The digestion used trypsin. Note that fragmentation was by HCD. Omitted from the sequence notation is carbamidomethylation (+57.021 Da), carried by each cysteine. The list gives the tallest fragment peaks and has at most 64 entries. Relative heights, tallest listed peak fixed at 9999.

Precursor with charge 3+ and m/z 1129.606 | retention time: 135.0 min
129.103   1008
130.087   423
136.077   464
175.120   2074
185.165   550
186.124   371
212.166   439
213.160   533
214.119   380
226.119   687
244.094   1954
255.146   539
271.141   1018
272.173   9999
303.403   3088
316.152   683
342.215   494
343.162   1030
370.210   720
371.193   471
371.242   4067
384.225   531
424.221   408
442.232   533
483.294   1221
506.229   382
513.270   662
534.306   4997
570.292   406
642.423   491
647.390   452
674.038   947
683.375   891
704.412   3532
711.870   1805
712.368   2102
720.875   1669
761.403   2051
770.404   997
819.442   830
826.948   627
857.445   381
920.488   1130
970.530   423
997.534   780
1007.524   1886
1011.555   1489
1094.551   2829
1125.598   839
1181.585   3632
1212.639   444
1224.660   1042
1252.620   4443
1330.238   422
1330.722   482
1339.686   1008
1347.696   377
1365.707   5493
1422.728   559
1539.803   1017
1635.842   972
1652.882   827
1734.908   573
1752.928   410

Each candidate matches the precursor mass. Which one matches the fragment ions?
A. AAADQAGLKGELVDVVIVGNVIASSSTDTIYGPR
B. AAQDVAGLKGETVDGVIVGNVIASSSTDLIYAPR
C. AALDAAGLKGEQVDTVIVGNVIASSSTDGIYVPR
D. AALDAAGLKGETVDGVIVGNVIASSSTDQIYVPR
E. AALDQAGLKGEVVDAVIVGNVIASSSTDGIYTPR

C, that is, AALDAAGLKGEQVDTVIVGNVIASSSTDGIYVPR.

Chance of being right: 0.99
Peak identities: 175.120 y1; 272.173 y2; 371.242 y3; 186.124 y3++; 534.306 y4; 647.390 y5; 704.412 y6; 819.442 y7; 920.488 y8; 1007.524 y9; 1094.551 y10; 1181.585 y11; 1252.620 y12; 1365.707 y13; 1635.842 y16; 1734.908 y17; 371.193 b4; 442.232 b5; 513.270 b6; 570.292 b7; 683.375 b8; 997.534 b11; 1125.598 b12; 1224.660 b13; 1339.686 b14; 720.875 b15++; 1539.803 b16; 770.404 b16++; 1652.882 b17; 826.948 b17++; 1011.555 b21++; 255.146 y2-NH3; 1347.696 y13-H2O; 424.221 b5-H2O; 1422.728 b15-H2O; 711.870 b15-H2O++; 761.403 b16-H2O++; 185.165 int VI-CO; 213.160 int VI; 214.119 int NV; 271.141 int VGN; 316.152 int VDT; 343.162 int QVD; 370.210 int VGNV; 384.225 int IVGN; 136.077 immonium Y; 712.368 b15-H2O++ iso1